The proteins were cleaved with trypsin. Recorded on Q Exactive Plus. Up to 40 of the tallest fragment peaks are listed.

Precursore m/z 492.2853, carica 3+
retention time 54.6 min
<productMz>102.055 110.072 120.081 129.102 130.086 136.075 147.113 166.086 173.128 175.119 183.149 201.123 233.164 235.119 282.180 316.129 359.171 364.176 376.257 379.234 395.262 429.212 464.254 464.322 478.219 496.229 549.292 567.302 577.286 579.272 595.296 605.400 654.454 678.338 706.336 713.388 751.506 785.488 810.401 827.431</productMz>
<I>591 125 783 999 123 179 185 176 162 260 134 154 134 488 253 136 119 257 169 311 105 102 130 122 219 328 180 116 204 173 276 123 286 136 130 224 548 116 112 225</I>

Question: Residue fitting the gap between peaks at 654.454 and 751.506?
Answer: Measured gap 97.052 versus residue mass 97.053: a match to proline (P).

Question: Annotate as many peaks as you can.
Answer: 147.113 = y1, 654.454 = y6, 751.506 = y7, 376.257 = y7^2+, 235.119 = b2, 496.229 = b4, 595.296 = b5, 129.102 = y1-H2O, 130.086 = y1-NH3, 364.176 = b3-H2O, 478.219 = b4-H2O, 577.286 = b5-H2O, 706.336 = b6-H2O, 567.302 = a5, 282.180 = int(PLA), 359.171 = int(PFN), 379.234 = int(PPLA), 395.262 = int(PLAI), 605.400 = int(PPLAIL), 102.055 = E immonium, 110.072 = H immonium, 120.081 = F immonium

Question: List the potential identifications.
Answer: HPFNVEPPLAILK [near certain, 99%]

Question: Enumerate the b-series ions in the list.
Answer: b2, b4 and b5.

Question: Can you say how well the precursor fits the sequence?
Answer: Error in ppm: -0.2 (calculated m/z 492.2854).

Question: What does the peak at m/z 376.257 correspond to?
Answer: At m/z 376.257: y7^2+, corresponding to the last 7 residues (PPLAILK), charge 2+.

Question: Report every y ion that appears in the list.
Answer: y1, y6 and y7.